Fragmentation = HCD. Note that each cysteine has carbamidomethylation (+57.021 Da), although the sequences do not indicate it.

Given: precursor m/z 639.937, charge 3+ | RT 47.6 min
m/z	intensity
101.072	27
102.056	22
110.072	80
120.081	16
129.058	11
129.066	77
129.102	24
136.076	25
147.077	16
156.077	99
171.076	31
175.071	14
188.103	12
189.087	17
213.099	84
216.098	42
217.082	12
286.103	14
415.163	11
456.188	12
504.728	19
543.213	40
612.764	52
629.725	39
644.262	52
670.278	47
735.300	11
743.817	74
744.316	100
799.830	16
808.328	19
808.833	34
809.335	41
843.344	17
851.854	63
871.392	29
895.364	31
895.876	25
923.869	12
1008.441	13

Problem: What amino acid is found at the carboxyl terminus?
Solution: It is histidine (H).

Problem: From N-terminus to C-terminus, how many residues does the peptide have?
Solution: Residue count: 18.

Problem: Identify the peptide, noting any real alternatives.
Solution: AGSSEFDSEHNLTSNEGH [very strong, 99%]

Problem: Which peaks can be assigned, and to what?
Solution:
ion	m/z
y1	156.077
y2	213.099
y4	456.188
y5	543.213
y6	644.262
y8	871.392
y9	1008.441
y9 2+	504.728
y11 2+	612.764
y12 2+	670.278
y13 2+	743.817
y14 2+	808.328
y15 2+	851.854
y16 2+	895.364
y17 2+	923.869
b2	129.066
b3	216.098
y13-NH3 2+	735.300
y14-NH3 2+	799.830
y15-NH3 2+	843.344
a2	101.072
a3	188.103
SS-CO internal	147.077
TS-H2O internal	171.076
SS internal	175.071
TS internal	189.087
SE internal	217.082
imm(E)	102.056
imm(H)	110.072
imm(F)	120.081
y13 2+ M+1	744.316
y14 2+ M+1	808.833
y14 2+ M+2	809.335